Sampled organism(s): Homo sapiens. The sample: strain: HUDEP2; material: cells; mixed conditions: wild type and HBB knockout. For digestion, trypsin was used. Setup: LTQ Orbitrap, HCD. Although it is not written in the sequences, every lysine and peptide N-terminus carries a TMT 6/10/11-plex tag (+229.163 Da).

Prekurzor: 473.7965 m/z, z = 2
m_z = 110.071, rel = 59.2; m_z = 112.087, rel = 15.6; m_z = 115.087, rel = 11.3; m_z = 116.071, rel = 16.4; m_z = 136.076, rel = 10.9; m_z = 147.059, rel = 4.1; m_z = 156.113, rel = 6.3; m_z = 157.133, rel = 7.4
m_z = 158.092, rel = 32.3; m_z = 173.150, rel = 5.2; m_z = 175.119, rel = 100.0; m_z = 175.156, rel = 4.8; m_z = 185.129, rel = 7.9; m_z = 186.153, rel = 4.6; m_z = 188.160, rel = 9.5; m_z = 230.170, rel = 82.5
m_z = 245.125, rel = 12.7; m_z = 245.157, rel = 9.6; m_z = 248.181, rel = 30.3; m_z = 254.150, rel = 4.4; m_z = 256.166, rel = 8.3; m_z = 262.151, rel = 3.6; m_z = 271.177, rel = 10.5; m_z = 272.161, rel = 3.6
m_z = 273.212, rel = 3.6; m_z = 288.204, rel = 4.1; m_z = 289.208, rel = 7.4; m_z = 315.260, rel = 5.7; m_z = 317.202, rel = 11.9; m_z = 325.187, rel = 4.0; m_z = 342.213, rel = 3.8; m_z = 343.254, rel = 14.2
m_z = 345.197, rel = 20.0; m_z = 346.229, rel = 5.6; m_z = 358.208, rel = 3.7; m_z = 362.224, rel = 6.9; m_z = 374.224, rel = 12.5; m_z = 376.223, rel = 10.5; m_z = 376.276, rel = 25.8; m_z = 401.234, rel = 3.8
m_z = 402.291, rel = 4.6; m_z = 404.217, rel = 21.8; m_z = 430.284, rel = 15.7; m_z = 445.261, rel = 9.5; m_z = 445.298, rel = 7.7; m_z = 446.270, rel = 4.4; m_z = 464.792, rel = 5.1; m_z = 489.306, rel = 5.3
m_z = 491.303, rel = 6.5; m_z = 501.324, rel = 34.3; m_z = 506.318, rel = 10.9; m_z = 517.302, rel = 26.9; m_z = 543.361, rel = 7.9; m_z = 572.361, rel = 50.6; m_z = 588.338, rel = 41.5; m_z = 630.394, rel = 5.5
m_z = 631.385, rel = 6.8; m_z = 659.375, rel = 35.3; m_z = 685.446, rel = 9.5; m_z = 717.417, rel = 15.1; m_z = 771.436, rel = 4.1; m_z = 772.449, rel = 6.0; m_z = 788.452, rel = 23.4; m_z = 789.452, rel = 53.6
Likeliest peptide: SLAALSR (near certain)
Modified residues: only the fixed ones | Formula: C38[13C]4H76N11[15N]O12 | Bond coverage: 6 of 6 | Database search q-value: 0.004 | Taxon: Homo sapiens | Precursor neutral mass: 945.578 Da
Peaks accounted for:
112.09 immonium R-NH3
158.09 y1-NH3
175.12 y1
230.17 tag ion
245.13 y2-NH3
254.15 internal ALS-H2O
256.17 internal LAA
262.15 y2
272.16 internal ALS
289.21 a1
317.20 b1
358.21 y3-NH3
402.29 a2
430.28 b2
446.27 y4
464.79 precursor-H2O++
501.32 b3
572.36 b4
630.39 y6
685.45 b5